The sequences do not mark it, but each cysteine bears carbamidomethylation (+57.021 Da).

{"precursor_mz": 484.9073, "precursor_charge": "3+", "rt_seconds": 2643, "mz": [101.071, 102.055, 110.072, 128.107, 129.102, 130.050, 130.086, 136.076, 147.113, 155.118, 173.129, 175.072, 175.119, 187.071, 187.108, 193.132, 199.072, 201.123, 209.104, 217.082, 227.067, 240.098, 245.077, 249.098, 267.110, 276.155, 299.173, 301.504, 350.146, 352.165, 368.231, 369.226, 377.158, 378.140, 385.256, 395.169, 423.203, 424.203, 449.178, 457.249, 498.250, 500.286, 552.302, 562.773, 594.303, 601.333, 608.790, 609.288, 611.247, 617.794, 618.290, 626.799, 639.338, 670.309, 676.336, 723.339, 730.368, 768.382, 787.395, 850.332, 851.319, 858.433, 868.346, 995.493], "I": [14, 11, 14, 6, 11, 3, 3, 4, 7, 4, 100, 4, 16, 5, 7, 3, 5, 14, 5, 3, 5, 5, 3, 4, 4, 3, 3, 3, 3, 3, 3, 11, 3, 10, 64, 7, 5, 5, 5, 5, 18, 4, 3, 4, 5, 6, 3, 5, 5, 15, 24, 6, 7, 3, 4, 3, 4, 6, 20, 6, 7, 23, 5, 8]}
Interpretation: TVQEHAGETDPIR
ID confidence: 99%
Mods: none | Calculated monoisotopic mass: 1451.7005 Da | Mass error: -0.3 ppm | Matched intensity: 71% | Neutral mass: 1451.700 Da
Peak identities: 175.119 y1 | 385.256 y3 | 193.132 y3^2 | 500.286 y4 | 601.333 y5 | 730.368 y6 | 787.395 y7 | 858.433 y8 | 995.493 y9 | 498.250 y9^2 | 562.773 y10^2 | 626.799 y11^2 | 676.336 y12^2 | 201.123 b2 | 723.339 b7 | 368.231 y3-NH3 | 617.794 y11-H2O^2 | 618.290 y11-NH3^2 | 173.129 a2 | 187.071 int(GE) | 199.072 int(TD-H2O) | 209.104 int(HA) | 217.082 int(TD) | 249.098 int(EH-H2O) | 267.110 int(EH) | 377.158 int(QEH-H2O) | 395.169 int(QEH) | 101.071 imm. Q | 102.055 imm. E | 110.072 imm. H

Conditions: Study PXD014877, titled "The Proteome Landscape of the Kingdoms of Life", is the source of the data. A survey of the proteomes of about 100 taxonomically diverse organisms from all kingdoms of life (bacteria, archaea, protists, fungi, plants, animals), measured with one standardized workflow using a microstructured chromatography column. Eukaryotic digests were split into 8 high-pH reversed-phase fractions, while prokaryotes were measured as single runs. The data are used to compare proteome composition across species and to train peptide property prediction. Sample details: organism: Gallus gallus; fraction: high-pH fraction 7. Digest: trypsin. Instrument used: Q Exactive. Fragmentation used: HCD.